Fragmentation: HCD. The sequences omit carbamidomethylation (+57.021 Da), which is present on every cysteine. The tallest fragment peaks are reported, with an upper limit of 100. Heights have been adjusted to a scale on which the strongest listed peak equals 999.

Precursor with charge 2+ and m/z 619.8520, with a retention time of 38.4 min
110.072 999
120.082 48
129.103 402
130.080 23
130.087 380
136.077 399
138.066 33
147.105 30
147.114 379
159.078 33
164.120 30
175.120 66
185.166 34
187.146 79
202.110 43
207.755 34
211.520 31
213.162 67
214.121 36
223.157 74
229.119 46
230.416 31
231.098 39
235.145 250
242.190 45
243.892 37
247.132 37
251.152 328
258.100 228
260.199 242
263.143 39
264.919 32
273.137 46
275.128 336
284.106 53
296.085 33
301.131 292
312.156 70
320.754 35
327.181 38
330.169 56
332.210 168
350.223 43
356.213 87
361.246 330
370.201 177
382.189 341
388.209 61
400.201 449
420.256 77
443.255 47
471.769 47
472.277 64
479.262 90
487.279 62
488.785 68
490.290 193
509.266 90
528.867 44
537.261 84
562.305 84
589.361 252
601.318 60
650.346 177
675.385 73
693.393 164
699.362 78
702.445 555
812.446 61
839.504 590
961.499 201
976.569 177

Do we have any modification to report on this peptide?
No modifications to list.

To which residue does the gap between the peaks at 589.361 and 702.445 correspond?
The residue matching the gap of 113.084 is leucine or isoleucine (L/I), residue mass 113.084.

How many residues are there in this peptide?
Length: 10 residues.

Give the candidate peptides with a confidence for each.
VYHHLVETLK, probability 99%

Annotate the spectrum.
147.114: y1; 260.199: y2; 361.246: y3; 490.290: y4; 589.361: y5; 702.445: y6; 839.504: y7; 420.256: y7^2; 976.569: y8; 488.785: y8^2; 263.143: b2; 400.201: b3; 537.261: b4; 650.346: b5; 129.103: y1-H2O; 130.087: y1-NH3; 242.190: y2-H2O; 472.277: y4-H2O; 382.189: b3-H2O; 961.499: b8-H2O; 235.145: a2; 509.266: a4; 185.166: LV-CO internal; 213.162: LV internal; 223.157: HL-CO internal; 229.119: VE internal; 231.098: ET internal; 247.132: HH-CO internal; 251.152: HL internal; 273.137: YH-CO internal; 275.128: HH internal; 301.131: YH internal; 312.156: VET-H2O internal; 330.169: VET internal; 350.223: HLV internal; 443.255: LVET internal; 479.262: HLVE internal; 487.279: HHLV internal; 110.072: immonium H; 136.077: immonium Y

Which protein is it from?
Glutathione hydrolase 5 proenzyme (GGT5, P36269), residues 318 to 327.

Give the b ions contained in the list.
b2, b3, b4 and b5.